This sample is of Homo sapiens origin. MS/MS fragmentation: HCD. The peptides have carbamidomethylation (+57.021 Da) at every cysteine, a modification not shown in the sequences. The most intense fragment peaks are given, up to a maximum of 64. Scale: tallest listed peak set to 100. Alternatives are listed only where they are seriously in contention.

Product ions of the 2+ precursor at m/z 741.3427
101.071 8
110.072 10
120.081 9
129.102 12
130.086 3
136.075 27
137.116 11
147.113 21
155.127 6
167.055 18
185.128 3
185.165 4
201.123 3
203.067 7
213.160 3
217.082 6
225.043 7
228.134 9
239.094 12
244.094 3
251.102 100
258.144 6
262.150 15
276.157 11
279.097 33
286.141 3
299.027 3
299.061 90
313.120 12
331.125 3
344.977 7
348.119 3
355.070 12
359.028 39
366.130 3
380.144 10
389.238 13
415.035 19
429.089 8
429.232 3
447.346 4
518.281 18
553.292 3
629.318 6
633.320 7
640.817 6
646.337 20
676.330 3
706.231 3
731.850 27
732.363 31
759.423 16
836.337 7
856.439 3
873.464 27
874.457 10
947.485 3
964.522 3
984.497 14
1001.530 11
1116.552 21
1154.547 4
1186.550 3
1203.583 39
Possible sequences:
- DYSDQNLQELEK (prob. 99%)
Modified residues: none
Chemical formula: C62H96N16O26
Calculated mass: 1480.6682 Da
From protein: Nicotinamide N-methyltransferase (NNMT, P40261)
Protein positions: 85-96
Species: Homo sapiens
Precursor neutral mass: 1480.671 Da
Residues whose order the peaks leave open: D1-Y2
Ion assignments:
101.071 8 Q immonium
110.072 10 n/a
120.081 9 n/a
129.102 12 y1-H2O
130.086 3 y1-NH3
136.075 27 Y immonium
137.116 11 n/a
147.113 21 y1
155.127 6 n/a
167.055 18 n/a
185.128 3 n/a
185.165 4 n/a
201.123 3 n/a
203.067 7 internal-SD
213.160 3 n/a
217.082 6 n/a
225.043 7 n/a
228.134 9 internal-NL
239.094 12 n/a
244.094 3 internal-DQ
251.102 100 a2
258.144 6 y2-H2O
262.150 15 n/a
276.157 11 y2
279.097 33 b2
286.141 3 n/a
299.027 3 n/a
299.061 90 n/a
313.120 12 n/a
331.125 3 internal-SDQ
344.977 7 n/a
348.119 3 b3-H2O
355.070 12 n/a
359.028 39 n/a
366.130 3 b3
380.144 10 n/a
389.238 13 y3
415.035 19 n/a
429.089 8 n/a
429.232 3 n/a
447.346 4 n/a
518.281 18 y4
553.292 3 n/a
629.318 6 y5-NH3
633.320 7 n/a
640.817 6 n/a
646.337 20 y5
676.330 3 n/a
706.231 3 b6-NH3
731.850 27 n/a
732.363 31 n/a
759.423 16 y6
836.337 7 b7
856.439 3 y7-NH3
873.464 27 y7
874.457 10 n/a
947.485 3 n/a
964.522 3 n/a
984.497 14 y8-NH3
1001.530 11 y8
1116.552 21 y9
1154.547 4 n/a
1186.550 3 y10-NH3
1203.583 39 y10